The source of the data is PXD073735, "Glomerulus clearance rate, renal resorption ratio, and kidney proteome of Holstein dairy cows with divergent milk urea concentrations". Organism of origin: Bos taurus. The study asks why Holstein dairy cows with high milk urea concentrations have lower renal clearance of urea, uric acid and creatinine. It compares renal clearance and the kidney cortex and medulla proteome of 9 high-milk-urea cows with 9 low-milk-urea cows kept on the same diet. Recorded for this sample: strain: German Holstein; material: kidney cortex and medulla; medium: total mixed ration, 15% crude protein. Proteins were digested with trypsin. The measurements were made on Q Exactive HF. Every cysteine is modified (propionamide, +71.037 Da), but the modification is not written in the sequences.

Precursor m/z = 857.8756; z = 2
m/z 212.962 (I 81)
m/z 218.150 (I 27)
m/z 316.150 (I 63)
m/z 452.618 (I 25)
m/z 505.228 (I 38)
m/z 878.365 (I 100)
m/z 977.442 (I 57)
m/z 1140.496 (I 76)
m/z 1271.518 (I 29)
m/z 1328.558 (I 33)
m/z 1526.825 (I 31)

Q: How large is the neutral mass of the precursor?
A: 1713.737 Da, obtained as 2 × (m/z − 1.00728).

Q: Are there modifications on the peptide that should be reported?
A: No, nothing to report.

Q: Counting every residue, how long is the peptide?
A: It contains 16 residues.

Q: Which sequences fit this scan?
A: {"LSDAGMYVCQAGDDAK": "99%"}

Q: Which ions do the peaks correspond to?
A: 218.150 y2; 316.150 b3; 505.228 y5; 878.365 y8; 977.442 y9; 1140.496 y10; 1328.558 y12

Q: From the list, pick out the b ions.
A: b3.

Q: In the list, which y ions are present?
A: y2, y5, y8, y9, y10 and y12.

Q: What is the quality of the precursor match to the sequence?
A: +1.6 ppm, based on a calculated m/z of 857.8742.